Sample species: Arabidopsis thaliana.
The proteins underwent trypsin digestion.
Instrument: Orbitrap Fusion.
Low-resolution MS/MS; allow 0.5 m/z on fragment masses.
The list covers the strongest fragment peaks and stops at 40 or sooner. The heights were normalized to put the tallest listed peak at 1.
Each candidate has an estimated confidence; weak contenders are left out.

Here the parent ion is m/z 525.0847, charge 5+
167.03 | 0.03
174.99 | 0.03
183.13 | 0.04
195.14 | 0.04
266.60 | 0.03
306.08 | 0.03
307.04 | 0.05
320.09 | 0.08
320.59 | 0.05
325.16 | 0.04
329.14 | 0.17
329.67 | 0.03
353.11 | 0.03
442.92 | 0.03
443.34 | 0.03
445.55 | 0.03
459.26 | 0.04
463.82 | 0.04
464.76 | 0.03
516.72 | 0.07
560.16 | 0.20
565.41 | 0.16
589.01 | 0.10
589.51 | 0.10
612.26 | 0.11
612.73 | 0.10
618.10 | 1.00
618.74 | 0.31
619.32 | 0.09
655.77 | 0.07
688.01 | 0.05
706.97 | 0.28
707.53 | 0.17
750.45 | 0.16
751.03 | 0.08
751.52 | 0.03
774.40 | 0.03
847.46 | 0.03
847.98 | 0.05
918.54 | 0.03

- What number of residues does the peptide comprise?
  Residue count: 23.

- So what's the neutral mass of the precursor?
  2620.387 Da, found by subtracting 1.00728 from the m/z and multiplying the difference by 5.

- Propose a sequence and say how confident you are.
  TGHYTPISAGHSPLKRPLQEYIR [99%]

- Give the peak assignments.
  618.10	y16³⁺
706.97	y11²⁺
560.16	b5
329.14	b6²⁺
750.45	y12²⁺
565.41	y14³⁺
612.26	y16-H2O³⁺
589.01	y15³⁺
459.26	b4
918.54	y7
774.40	b15²⁺
847.46	y14²⁺
174.99	y1

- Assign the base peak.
  Peak at m/z 618.10, assigned y16³⁺: the last 16 residues (SAGHSPLKRPLQEYIR), charge 3+.